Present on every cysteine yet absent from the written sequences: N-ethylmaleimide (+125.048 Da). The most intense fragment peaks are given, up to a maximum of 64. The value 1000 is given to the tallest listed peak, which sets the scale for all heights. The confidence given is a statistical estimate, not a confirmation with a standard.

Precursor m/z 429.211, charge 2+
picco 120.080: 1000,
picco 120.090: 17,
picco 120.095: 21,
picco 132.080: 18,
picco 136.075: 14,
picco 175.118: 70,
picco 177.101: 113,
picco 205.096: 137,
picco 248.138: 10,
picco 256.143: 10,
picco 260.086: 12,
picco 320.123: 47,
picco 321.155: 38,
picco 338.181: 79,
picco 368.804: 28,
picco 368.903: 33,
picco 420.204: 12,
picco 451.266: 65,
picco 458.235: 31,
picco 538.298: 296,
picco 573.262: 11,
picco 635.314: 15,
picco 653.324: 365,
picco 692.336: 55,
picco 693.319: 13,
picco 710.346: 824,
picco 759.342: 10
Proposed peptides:
- FGDSLYR	firm, 99%
Modifications: none | Monoisotopic mass: 856.4079 Da | Intensity explained: 94% | Bonds covered: 6 of 6 | Order taken from the database: none
Labelled peaks:
120.080	F immonium
710.346	y6
653.324	y5
538.298	y4
205.096	b2
177.101	a2
338.181	y2
175.118	y1
451.266	y3
692.336	y6-H2O
320.123	b3
321.155	y2-NH3
635.314	y5-H2O
136.075	Y immonium
693.319	y6-NH3
420.204	p-H2O^2+
260.086	int. GDS

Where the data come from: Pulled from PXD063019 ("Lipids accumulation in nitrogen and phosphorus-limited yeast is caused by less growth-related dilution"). The study covers Yarrowia lipolytica and Rhodotorula toruloides. Protein digestion was performed with trypsin. Fragmentation technique: HCD.